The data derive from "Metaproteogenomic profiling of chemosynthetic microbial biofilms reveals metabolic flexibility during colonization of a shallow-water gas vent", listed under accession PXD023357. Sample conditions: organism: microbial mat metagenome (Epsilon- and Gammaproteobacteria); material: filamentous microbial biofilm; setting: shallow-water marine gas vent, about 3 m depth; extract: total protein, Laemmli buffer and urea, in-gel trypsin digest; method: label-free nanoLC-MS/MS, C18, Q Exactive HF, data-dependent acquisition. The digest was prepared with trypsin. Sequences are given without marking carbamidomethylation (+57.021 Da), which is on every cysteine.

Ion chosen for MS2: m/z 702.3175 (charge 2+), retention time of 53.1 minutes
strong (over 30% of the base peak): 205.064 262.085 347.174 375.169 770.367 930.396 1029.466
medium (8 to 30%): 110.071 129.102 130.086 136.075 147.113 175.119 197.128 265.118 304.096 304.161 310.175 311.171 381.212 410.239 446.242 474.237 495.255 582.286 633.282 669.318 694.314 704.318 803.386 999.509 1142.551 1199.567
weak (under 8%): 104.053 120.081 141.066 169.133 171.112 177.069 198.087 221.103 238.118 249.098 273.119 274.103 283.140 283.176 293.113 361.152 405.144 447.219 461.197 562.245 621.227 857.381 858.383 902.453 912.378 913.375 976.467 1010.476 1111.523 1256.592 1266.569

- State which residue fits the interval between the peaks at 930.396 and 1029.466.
  gap=99.070; residue=valine (V); residue mass=99.068

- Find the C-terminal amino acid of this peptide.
  K = lysine.

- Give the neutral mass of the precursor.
  1402.620 Da, obtained as 2 × (m/z − 1.00728).

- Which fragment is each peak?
  147.113 → y1 +K
310.175 → y2 +Y
381.212 → y3 +A
495.255 → y4 +N
582.286 → y5 +S
669.318 → y6 +S
770.367 → y7 +T
930.396 → y8 +C
1029.466 → y9 +V
1142.551 → y10 +L
1199.567 → y11 +G
1256.592 → y12 +G
205.064 → b2 +M(ox)G
262.085 → b3 +G
375.169 → b4 +L
474.237 → b5 +V
129.102 → y1-H2O
130.086 → y1-NH3
912.378 → y8-H2O
913.375 → y8-NH3
141.066 → b2-CH4SO
198.087 → b3-CH4SO
311.171 → b4-CH4SO
410.239 → b5-CH4SO
177.069 → a2
347.174 → a4
446.242 → a5
171.112 → internal GL
273.119 → internal SNA
361.152 → internal VCT
104.053 → imm. M
136.075 → imm. Y

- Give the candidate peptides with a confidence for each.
  M(ox)GGLVCTSSNAYK
Reliability: 99%
Competing matches: none in contention

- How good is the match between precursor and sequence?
  The error is -1.2 ppm, given a calculated m/z of 702.3183.